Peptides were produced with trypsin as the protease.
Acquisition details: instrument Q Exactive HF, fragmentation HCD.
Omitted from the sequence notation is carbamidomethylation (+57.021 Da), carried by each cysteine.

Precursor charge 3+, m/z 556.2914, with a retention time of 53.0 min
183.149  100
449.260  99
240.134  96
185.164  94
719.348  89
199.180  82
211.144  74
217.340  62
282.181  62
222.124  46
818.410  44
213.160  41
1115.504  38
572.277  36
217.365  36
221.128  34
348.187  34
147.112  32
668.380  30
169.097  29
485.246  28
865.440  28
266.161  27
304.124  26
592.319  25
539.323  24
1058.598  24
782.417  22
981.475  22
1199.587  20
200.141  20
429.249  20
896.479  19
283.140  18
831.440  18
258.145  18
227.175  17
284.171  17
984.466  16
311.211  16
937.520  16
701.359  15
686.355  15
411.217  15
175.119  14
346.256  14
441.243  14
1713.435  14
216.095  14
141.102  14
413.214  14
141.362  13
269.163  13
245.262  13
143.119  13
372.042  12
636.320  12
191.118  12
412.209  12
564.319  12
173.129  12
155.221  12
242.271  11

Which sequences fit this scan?
#1 EKPLAFYVFSHNSK, near certain

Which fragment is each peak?
147.112 -> y1+, 169.097 -> b3-H2O++, 240.134 -> b2-H2O+, 258.145 -> b2+, 282.181 -> PLA internal, 348.187 -> y3+, 429.249 -> PLAF internal, 485.246 -> y4+, 539.323 -> b5+, 572.277 -> y5+, 668.380 -> b6-H2O+, 719.348 -> y6+, 818.410 -> y7+, 831.440 -> b7-H2O+, 981.475 -> y8+, 1199.587 -> y10+